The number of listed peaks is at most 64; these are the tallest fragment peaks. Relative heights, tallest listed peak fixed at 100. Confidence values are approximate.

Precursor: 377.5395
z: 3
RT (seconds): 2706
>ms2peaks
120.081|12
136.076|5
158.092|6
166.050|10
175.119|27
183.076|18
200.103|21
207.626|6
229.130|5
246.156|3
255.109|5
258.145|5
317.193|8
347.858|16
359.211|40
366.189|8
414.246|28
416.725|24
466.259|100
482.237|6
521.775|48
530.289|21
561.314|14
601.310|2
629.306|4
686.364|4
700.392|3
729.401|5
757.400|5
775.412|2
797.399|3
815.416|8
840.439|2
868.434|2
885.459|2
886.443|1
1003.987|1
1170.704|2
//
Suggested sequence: AQVDRFPAAR 0.99
Modifications: none
Error: -2.3 ppm
Matched intensity: 83%
Backbone bonds with an ion: 9 of 9
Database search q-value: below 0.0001
Protein match: Ribonuclease H1 (RNASEH1, O60930)
Protein positions: 48-57
Taxon: Homo sapiens
Residues whose order the peaks leave open: none
Annotated peaks:
175.12: y1
246.16: y2
317.19: y3
414.25: y4
207.63: y4++
561.31: y5
359.21: y6++
416.73: y7++
466.26: y8++
530.29: y9++
200.10: b2
885.46: b8
158.09: y1-NH3
229.13: y2-NH3
700.39: y6-NH3
815.42: y7-NH3
521.78: y9-NH3++
183.08: b2-NH3
797.40: b7-NH3
868.43: b8-NH3
120.08: F immonium

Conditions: Source organism: Homo sapiens. Conditions of this sample: strain: MDA-MB-231; material: cell lysate; extract: RNA pull-down with biotinylated antisense probe, on-bead tryptic digest. The digest was prepared with trypsin. Run on Orbitrap Exploris 480, fragmented with HCD.